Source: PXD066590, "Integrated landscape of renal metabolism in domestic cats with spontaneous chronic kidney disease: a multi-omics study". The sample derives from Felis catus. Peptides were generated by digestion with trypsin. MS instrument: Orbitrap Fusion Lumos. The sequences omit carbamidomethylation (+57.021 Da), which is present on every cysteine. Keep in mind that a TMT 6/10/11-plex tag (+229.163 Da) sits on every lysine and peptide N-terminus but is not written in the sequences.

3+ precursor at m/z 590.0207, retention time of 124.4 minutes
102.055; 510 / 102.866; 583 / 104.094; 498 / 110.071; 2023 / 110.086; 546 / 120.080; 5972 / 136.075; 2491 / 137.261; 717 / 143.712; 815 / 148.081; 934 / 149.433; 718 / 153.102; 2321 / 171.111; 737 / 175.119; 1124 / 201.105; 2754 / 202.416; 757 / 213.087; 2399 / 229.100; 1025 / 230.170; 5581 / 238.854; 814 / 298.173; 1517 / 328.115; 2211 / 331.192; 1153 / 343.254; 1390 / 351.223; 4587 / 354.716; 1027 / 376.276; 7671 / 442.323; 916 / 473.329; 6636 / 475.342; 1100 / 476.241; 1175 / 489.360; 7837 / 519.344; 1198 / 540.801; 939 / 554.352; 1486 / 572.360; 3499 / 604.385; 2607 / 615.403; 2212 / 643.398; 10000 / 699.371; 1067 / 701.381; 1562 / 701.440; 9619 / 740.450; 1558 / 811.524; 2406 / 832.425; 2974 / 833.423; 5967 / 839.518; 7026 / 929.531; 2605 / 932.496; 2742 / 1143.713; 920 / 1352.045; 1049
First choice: LQTAPVPMPDLK
Conf.: firm
Molecular formula: C75[13C]8H140N16[15N]2O21S | Precursor mass error: +1.8 ppm | Share of listed intensity explained: 58% | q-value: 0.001 | Observed mass: 1767.040 Da | Order not shown by the fragments: Q2-T3, P7-M8
Annotated peaks:
201.105  internal-PM-28
213.087  internal-PD
229.100  internal-PM
230.170  intact tag
343.254  b1
351.223  y4^2
376.276  y1
489.360  y2
554.352  b3-18
572.360  b3
604.385  y3
615.403  a4
643.398  b4
701.440  y4
740.450  b5
811.524  a6
839.518  b6
929.531  y6